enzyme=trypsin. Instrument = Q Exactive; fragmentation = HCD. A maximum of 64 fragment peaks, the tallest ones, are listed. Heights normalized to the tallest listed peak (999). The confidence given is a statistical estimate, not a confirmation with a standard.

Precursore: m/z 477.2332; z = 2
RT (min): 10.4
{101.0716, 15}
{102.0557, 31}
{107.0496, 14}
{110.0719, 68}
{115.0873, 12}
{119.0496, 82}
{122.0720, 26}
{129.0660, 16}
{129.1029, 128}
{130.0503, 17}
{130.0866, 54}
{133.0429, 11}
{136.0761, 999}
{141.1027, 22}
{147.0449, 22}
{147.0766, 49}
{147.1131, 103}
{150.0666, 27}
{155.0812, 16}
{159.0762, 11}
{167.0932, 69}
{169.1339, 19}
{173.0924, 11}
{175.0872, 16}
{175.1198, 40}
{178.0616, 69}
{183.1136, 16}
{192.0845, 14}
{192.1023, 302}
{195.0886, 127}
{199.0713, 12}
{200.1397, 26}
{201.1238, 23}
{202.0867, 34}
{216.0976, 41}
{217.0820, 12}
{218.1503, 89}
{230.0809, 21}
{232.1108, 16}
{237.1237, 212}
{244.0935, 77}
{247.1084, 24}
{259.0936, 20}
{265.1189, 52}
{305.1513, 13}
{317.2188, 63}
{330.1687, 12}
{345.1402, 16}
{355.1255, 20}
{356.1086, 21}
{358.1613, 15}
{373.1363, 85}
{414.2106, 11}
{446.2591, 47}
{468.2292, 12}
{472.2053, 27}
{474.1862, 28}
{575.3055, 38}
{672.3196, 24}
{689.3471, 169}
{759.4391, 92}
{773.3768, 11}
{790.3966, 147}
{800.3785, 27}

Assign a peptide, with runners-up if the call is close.
YTNEEVAK
Reliability: confident

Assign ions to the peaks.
[(102.0557, "immonium E"), (129.1029, "y1-H2O+"), (130.0866, "y1-NH3+"), (136.0761, "immonium Y"), (147.1131, "y1+"), (200.1397, "y2-H2O+"), (201.1238, "y2-NH3+"), (216.0976, "internal TN"), (218.1503, "y2+"), (237.1237, "a2+"), (244.0935, "internal NE"), (247.1084, "b2-H2O+"), (259.0936, "internal EE"), (265.1189, "b2+"), (317.2188, "y3+"), (345.1402, "internal TNE"), (355.1255, "internal NEE-H2O"), (358.1613, "internal EEV"), (373.1363, "internal NEE"), (446.2591, "y4+"), (468.2292, "prec-H2O++"), (472.2053, "internal NEEV"), (474.1862, "internal TNEE"), (575.3055, "y5+"), (672.3196, "y6-NH3+"), (689.3471, "y6+"), (790.3966, "y7+")]

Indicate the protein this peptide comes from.
Matrin-3 (MATR3, P43243), residues 810 to 817.

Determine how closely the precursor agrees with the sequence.
Theory gives m/z 477.2324; the error is then +1.8 ppm.